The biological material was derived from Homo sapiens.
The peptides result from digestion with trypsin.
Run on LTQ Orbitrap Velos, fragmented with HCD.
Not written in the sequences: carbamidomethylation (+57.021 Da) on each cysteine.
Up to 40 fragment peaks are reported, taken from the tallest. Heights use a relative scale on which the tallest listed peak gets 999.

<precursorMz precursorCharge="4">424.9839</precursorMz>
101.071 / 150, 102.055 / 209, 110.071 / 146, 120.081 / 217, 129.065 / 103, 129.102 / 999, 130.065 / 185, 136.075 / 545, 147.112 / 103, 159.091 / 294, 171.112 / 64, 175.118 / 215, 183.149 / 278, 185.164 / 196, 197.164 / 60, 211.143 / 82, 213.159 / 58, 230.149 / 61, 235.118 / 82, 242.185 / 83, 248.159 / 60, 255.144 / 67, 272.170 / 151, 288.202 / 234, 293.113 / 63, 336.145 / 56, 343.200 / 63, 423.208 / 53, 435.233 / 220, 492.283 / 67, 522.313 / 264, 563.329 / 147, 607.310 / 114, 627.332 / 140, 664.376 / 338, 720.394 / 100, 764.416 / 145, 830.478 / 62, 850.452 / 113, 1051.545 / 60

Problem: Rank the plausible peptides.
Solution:
1. LKIYEEAWTKYPR, probability 99%

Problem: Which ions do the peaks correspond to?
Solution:
175.118  y_1 +R
272.170  y_2 +P
435.233  y_3 +Y
563.329  y_4 +K
664.376  y_5 +T
850.452  y_6 +W
242.185  b_2 +LK
255.144  y_2-NH3
102.055  imm. E
136.075  imm. Y
159.091  imm. W

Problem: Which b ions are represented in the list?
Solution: b2.

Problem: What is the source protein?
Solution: N-alpha-acetyltransferase 15, NatA auxiliary subunit (NAA15, Q9BXJ9), residues 277 to 289.

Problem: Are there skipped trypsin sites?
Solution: Missed sites: 2, after K2 and K10.

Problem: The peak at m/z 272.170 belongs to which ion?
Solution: That peak, m/z 272.170, is y_2: the last 2 residues (PR), charge 1+.